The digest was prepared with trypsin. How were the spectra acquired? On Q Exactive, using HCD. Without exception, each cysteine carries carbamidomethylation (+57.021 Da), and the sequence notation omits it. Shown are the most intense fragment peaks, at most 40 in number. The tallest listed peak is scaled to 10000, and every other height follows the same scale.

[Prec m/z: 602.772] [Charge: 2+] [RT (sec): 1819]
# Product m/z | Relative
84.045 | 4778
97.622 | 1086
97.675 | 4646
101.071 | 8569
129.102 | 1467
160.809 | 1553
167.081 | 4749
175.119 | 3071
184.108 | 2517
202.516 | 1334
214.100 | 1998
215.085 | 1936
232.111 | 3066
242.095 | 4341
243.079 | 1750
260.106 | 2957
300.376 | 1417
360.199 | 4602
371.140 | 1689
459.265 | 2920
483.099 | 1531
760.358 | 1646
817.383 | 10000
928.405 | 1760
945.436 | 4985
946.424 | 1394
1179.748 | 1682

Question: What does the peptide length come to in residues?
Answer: Its length is 11 residues.

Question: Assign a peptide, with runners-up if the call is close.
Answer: QMQGGDEVGQR, near certain, 99%

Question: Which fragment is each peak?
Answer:
175.119: y1
360.199: y3
459.265: y4
760.358: y7
817.383: y8
945.436: y9
260.106: b2
928.405: y9-NH3
242.095: b2-H2O
243.079: b2-NH3
371.140: b3-NH3
101.071: a1
232.111: a2
84.045: imm(E-H2O)

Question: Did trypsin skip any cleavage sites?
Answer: Missed sites: 0.

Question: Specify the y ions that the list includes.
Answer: y1, y3, y4, y7, y8 and y9.

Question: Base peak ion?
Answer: m/z 817.383: y8, the last 8 residues (GGDEVGQR), charge 1+.

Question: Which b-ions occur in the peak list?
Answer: b2.